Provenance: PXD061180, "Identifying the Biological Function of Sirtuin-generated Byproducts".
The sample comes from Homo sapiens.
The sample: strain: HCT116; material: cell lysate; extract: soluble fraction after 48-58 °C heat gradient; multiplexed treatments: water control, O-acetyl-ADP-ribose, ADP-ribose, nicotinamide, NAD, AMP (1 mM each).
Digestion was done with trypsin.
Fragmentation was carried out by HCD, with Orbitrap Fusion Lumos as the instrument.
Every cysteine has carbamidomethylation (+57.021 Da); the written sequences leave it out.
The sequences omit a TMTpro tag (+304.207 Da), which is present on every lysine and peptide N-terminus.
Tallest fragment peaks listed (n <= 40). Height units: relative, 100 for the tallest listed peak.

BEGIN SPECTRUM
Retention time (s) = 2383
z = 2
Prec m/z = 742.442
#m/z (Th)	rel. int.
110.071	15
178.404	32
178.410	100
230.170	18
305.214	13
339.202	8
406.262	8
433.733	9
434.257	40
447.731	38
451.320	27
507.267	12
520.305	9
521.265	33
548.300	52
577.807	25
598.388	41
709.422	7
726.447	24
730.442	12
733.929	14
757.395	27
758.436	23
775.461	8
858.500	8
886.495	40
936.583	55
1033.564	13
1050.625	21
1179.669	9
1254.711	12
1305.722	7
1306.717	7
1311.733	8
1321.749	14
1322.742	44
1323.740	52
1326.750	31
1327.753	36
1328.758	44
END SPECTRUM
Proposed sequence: ENPLQFK
Est. probability: 99%
PTMs: only the fixed ones; Theoretical neutral mass: 1482.8692 Da; Backbone bonds with an ion: 5 of 6; Residues the ladder does not order: P3-L4
Labelled peaks: 305.214 tag ion | 339.202 internal PLQ | 406.262 a1 | 434.257 b1 | 451.320 y1 | 520.305 a2 | 548.300 b2 | 598.388 y2 | 709.422 y3-NH3 | 726.447 y3 | 730.442 a4 | 733.929 prec-NH3++ | 758.436 b4 | 858.500 a5 | 886.495 b5 | 936.583 y5 | 1033.564 b6 | 1050.625 y6